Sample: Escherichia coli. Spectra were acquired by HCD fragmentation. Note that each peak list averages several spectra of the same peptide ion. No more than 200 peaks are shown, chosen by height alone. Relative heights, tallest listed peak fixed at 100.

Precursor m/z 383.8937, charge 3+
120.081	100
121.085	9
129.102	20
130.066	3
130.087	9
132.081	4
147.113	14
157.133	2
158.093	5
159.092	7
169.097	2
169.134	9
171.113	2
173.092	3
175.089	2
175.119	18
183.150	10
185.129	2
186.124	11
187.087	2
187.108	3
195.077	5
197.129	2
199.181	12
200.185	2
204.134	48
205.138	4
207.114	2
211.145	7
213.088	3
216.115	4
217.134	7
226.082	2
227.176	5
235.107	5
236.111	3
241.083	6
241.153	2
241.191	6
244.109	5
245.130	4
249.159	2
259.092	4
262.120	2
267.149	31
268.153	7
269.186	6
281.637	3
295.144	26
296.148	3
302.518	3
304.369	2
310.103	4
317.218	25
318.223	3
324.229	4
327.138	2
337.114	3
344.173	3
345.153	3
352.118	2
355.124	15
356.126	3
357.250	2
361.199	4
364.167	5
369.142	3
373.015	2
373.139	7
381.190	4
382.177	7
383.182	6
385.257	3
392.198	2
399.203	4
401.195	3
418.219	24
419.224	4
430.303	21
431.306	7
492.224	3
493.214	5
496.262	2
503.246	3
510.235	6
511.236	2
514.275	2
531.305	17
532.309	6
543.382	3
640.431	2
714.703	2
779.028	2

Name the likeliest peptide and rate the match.
1. FFSQPLLLGK	confident

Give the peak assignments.
147.113 -> y1, 204.134 -> y2, 317.218 -> y3, 430.303 -> y4, 543.382 -> y5, 640.431 -> y6, 295.144 -> b2, 382.177 -> b3, 510.235 -> b4, 129.102 -> y1-H2O, 130.087 -> y1-NH3, 186.124 -> y2-H2O, 187.108 -> y2-NH3, 364.167 -> b3-H2O, 492.224 -> b4-H2O, 493.214 -> b4-NH3, 267.149 -> a2, 171.113 -> int. LG, 183.150 -> int. PL-CO, 199.181 -> int. LL-CO, 207.114 -> int. FS-CO, 211.145 -> int. PL, 227.176 -> int. LL, 235.107 -> int. FS, 324.229 -> int. PLL, 120.081 -> F immonium, 121.085 -> F immonium isotope, 200.185 -> int. LL-CO isotope, 205.138 -> y2 isotope, 268.153 -> a2 isotope, 296.148 -> b2 isotope, 318.223 -> y3 isotope, 431.306 -> y4 isotope, 511.236 -> b4 isotope

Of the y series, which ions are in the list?
y1, y2, y3, y4, y5 and y6.